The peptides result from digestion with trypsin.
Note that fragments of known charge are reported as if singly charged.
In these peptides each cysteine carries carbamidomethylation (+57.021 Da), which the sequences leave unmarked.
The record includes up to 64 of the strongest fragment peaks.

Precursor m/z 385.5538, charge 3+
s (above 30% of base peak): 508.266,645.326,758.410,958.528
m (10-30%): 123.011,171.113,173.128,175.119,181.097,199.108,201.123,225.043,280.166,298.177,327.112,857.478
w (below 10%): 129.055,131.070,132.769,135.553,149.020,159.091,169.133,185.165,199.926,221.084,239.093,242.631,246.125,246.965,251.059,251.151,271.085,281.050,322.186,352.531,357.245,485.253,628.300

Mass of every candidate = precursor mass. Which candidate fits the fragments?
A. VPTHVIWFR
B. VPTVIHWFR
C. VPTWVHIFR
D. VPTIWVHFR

B - VPTVIHWFR. Matches among the b and y ions: 6 for A, 8 for B, 5 for C and 5 for D.

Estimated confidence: 0.99
Annotation: 159.091 = imm(W), 169.133 = a2, 171.113 = PT-CO internal, 173.128 = TV-CO internal, 175.119 = y1, 181.097 = PT-H2O internal, 199.108 = PT internal, 201.123 = TV internal, 246.125 = y3-NH3 2+, 251.151 = IH internal, 280.166 = b3-H2O, 298.177 = b3, 322.186 = y2, 352.531 = y8 3+, 508.266 = y3, 628.300 = y4-NH3, 645.326 = y4, 758.410 = y5, 857.478 = y6, 958.528 = y7